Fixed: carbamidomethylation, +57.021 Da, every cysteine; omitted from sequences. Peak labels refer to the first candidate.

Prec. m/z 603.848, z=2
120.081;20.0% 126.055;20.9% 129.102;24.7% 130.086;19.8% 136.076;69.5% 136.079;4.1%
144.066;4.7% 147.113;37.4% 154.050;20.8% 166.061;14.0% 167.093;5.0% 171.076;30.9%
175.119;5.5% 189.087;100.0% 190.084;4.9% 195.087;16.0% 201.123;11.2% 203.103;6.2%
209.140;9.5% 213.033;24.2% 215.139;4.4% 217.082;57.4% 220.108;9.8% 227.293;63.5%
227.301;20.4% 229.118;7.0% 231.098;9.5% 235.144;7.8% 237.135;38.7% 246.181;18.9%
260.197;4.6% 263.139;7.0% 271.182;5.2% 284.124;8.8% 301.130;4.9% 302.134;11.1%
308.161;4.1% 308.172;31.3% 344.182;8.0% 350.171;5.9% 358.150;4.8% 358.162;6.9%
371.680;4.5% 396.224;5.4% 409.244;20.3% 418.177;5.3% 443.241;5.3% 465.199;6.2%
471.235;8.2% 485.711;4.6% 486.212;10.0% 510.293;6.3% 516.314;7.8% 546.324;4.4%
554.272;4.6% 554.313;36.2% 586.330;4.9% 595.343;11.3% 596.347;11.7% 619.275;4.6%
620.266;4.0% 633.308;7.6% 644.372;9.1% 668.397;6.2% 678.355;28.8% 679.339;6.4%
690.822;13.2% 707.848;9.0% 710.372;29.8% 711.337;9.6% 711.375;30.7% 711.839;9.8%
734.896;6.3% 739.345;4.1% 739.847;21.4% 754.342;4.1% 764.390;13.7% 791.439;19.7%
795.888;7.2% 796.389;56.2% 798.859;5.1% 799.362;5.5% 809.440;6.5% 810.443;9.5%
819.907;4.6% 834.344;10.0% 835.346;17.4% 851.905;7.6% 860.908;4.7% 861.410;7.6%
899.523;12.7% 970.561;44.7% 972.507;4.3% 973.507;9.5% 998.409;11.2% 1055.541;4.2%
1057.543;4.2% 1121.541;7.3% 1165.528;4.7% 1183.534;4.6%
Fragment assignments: Y immonium = 136.076; y8 = 970.561; b2 = 237.135; y1 = 147.113; y9++ = 554.313; b3 = 308.172; y1-H2O = 129.102; y1-NH3 = 130.086; y7 = 899.523; a2 = 209.140; b4 = 471.235; y4 = 510.293; a4 = 443.241; y2 = 260.197
Sequence: VHAYIISYLK (confidence 0.99)
Modifications: none
Calculated monoisotopic mass: 1205.6808 Da
Matched intensity: 24%
Bonds covered: 7 of 9
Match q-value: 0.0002
Neutral mass: 1205.681 Da
Looks chimeric with: SELGHYM[Oxidation]YVDSVYVK (3+, m/z 602.62): b2 = 217.082; y2 = 246.181; y3 = 409.244; y5 = 595.343; y6 = 710.372; y7 = 809.440; b7 = 834.344; y8 = 972.507

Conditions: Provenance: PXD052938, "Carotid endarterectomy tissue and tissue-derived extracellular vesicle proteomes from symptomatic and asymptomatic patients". This sample is of Homo sapiens origin. The digest was prepared with trypsin. Measured on Orbitrap Exploris 480 (HCD).